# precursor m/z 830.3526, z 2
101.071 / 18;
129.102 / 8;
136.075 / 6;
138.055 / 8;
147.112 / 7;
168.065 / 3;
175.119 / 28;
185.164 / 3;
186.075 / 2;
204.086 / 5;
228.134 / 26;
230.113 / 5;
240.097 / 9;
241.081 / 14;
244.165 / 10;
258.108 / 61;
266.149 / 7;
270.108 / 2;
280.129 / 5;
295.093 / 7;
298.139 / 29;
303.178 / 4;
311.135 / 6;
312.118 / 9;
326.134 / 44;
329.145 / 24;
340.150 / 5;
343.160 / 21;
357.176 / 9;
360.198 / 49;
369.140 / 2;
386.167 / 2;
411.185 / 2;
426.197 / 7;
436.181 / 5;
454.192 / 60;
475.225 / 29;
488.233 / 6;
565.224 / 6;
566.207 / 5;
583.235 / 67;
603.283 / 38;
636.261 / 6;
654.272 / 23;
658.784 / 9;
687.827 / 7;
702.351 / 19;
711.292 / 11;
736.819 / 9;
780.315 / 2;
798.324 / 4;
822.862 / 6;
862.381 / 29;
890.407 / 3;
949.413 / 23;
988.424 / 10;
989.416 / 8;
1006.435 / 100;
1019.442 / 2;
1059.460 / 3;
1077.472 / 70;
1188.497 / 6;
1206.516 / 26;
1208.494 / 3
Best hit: (pyro)-QDVQEAGSC(cam)VQDGQR (0.99)
Mods: cyclisation to pyroglutamate on the N-terminus and carbamidomethylation on C9
Calculated monoisotopic mass: 1658.6955 Da
Backbone bonds with an ion: 12 of 14
Protein match: Collagen alpha-1(II) chain (COL2A1, P02458)
Organism: Homo sapiens
Measured neutral mass: 1658.691 Da
Order not shown by the fragments: Q1-V3
Peak assignments:
- y1, 175.12
- y2, 303.18
- y3, 360.20
- y4, 475.23
- y5, 603.28
- y6, 702.35
- y7, 862.38
- y8, 949.41
- y9, 1006.44
- y10, 1077.47
- y11, 1206.52
- b3, 326.13
- b4, 454.19
- b5, 583.24
- b6, 654.27
- b7, 711.29
- b8, 798.32
- y9-H2O, 988.42
- y9-NH3, 989.42
- y10-H2O, 1059.46
- y11-H2O, 1188.50
- y12-H2O 2+, 658.78
- b4-H2O, 436.18
- b5-H2O, 565.22
- b5-NH3, 566.21
- b6-H2O, 636.26
- b8-H2O, 780.32
- a3, 298.14
- a4, 426.20
- internal VQ, 228.13
- internal QE-CO, 230.11
- internal QE-H2O, 240.10
- internal QE, 258.11
- internal QEA-H2O, 311.14
- internal QEA, 329.15
- internal DVQ, 343.16
- internal VQE, 357.18
- internal QEAG, 386.17
- Q immonium, 101.07

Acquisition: In terms of species, the sample is from Homo sapiens. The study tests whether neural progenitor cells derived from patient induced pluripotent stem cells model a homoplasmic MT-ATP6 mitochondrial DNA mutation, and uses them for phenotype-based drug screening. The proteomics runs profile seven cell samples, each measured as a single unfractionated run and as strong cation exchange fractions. Sample conditions: method: strong cation exchange fractionation; extract: strong cation exchange peptide fraction; fraction: SCX fraction 2. The technique used to fragment the peptides was HCD.